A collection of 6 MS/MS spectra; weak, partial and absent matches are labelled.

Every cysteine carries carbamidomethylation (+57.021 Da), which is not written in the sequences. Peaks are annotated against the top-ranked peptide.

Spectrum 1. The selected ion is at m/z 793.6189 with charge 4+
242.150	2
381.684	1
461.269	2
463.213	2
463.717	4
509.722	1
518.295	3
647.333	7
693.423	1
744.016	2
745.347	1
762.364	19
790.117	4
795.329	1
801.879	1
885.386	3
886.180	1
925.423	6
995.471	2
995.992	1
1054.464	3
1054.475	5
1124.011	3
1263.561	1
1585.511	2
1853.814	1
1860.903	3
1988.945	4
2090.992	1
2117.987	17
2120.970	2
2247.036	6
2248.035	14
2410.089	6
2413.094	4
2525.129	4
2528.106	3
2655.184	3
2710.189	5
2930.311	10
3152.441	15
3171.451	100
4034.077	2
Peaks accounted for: 461.269 [y4+] | 518.295 [y5+ +G] | 647.333 [y6+ +E] | 762.364 [y7+ +D] | 381.684 [y7++] | 925.423 [y8+ +Y] | 463.213 [y8++] | 1054.464 [y9+ +E] | 2930.311 [y24+] | 242.150 [b2+ +LQ] | 1988.945 [b16+] | 2117.987 [b17+ +E] | 2247.036 [b18+ +E] | 1124.011 [b18++] | 2410.089 [b19+ +Y] | 2525.129 [b20+ +D] | 885.386 [b21+++ +E] | 745.347 [y7-NH3+] | 3171.451 [parent+] | 2248.035 [b18+ 13C]
Possible sequences:
#1 LQPHPGLEK(hib)KEEEEEEEEYDEGSNLK (20%)
#2 LQPHPGLEKK(hib)EEEEEEEEYDEGSNLK (20%)

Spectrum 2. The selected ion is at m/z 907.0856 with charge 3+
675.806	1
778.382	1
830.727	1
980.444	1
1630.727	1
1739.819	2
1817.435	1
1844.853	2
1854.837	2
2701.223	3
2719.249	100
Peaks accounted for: 778.382 [y7+] | 980.444 [y9+ +DS] | 1630.727 [y16+] | 1844.853 [y17+ +K(hib)] | 1739.819 [b15+] | 1854.837 [b16+ +D] | 2719.249 [parent+]
Possible sequences:
#1 TEMDWVLK(hib)HSGPNSADSANDGFVR (35%)

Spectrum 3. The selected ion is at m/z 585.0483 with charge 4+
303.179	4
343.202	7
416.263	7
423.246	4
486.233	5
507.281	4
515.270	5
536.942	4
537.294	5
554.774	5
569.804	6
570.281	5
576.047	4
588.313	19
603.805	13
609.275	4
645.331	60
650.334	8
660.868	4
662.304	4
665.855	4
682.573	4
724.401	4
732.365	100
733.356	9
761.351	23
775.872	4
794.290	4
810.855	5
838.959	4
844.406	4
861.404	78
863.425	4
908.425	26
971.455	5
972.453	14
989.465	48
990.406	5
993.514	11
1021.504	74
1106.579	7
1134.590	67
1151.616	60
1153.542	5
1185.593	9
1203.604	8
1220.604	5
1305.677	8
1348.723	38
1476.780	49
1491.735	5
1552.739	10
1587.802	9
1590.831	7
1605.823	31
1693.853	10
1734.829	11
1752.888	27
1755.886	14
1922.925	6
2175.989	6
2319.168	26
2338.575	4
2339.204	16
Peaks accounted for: 303.179 [y2+ +QR] | 416.263 [y3+ +L] | 588.313 [y5+ +GD] | 645.331 [y6+ +G] | 732.365 [y7+ +S] | 861.404 [y8+ +E] | 989.465 [y9+ +Q] | 1203.604 [y10+ +K(hib)] | 761.351 [b7+] | 908.425 [b8+ +F] | 1021.504 [b9+ +L] | 1134.590 [b10+ +L] | 1348.723 [b11+ +K(hib)] | 1476.780 [b12+ +Q] | 1605.823 [b13+ +E] | 971.455 [y9-H2O+] | 486.233 [y9-H2O++] | 1185.593 [y10-H2O+] | 650.334 [y11-NH3++] | 665.855 [b11-H2O++] | 1587.802 [b13-H2O+] | 733.356 [a7+] | 993.514 [a9+]
Possible sequences:
#1 HQHMGAVFLLK(hib)QESGGDLQR (90%)
Calculated monoisotopic mass: 2336.1695 Da

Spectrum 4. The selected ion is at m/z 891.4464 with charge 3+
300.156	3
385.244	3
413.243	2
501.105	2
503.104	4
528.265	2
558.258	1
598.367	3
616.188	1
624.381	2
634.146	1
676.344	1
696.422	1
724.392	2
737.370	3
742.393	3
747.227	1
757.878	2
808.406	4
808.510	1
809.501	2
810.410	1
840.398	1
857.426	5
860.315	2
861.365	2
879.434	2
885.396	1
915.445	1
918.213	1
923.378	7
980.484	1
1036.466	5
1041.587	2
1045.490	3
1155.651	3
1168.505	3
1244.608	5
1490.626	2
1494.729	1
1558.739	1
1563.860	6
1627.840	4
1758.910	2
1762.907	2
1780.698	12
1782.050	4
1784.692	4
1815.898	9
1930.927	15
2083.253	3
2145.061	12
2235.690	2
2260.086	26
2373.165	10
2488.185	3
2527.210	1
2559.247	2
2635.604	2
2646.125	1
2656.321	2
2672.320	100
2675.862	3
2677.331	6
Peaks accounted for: 624.381 [y5+] | 808.510 [y7+ +LA] | 1155.651 [y10+ +EFA] | 757.878 [y13++ +DDE] | 1627.840 [y14+ +L] | 1815.898 [y16+ +GM] | 1930.927 [y17+ +D] | 2145.061 [y18+ +K(hib)] | 2260.086 [y19+ +D] | 2373.165 [y20+ +I] | 2488.185 [y21+ +D] | 1244.608 [y21++] | 2559.247 [y22+ +A] | 300.156 [b3+ +LAD] | 413.243 [b4+ +I] | 528.265 [b5+ +D] | 742.393 [b6+ +K(hib)] | 857.426 [b7+ +D] | 1045.490 [b9+ +GM] | 724.392 [b6-H2O+] | 840.398 [b7-NH3+] | 385.244 [a4+] | 2672.320 [parent+]
Possible sequences:
#1 LADIDK(hib)DGMLDDEEFALANHLIK (90%)
Calculated monoisotopic mass: 2671.3051 Da

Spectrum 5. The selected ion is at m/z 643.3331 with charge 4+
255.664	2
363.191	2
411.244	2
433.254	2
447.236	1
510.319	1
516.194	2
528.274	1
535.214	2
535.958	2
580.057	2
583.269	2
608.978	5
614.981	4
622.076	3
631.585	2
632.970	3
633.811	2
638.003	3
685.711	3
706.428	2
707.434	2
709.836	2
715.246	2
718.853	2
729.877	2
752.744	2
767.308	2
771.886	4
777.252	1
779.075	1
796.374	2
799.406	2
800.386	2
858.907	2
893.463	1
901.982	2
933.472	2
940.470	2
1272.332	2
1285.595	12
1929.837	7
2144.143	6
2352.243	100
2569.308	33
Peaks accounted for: 411.244 [y3+ +HVR] | 510.319 [y4+ +V] | 255.664 [y4++] | 706.428 [y6+ +PV] | 2352.243 [y22+] | 796.374 [b15++] | 799.406 [b23+++] | 433.254 [int PVVH]
Possible sequences:
#1 SMPLSTEGGGSHHK(hib)VSVSPVVHVR (30%)

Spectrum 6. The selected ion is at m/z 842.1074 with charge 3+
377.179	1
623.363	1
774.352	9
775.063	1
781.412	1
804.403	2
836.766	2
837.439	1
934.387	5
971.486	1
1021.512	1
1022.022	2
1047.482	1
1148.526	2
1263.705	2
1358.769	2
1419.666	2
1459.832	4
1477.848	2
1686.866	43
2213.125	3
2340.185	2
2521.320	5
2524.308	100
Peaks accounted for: 377.179 [y3+ +SDR] | 774.352 [y6+ +PYH] | 934.387 [y7+ +C] | 1047.482 [y8+ +L] | 1148.526 [y9+ +T] | 1419.666 [y12+ +GTL] | 1021.512 [y17++] | 2340.185 [y20+ +QGL] | 1263.705 [b12+] | 1477.848 [b14+ +LT] | 623.363 [b12-H2O++] | 1358.769 [b13-H2O+] | 1459.832 [b14-H2O+] | 2524.308 [parent+] | 1022.022 [y17++ 13C]
Possible sequences:
#1 LAQGLTHLGK(hib)GTLTLCPYHSDR (35%)

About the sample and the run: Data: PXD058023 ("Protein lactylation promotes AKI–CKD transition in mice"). The origin of the sample is Mus musculus. The proteins underwent trypsin digestion. Mass spectrometer used: timsTOF Pro. Multiply charged fragments may be listed at their singly charged m/z, since the data were charge-deconvoluted.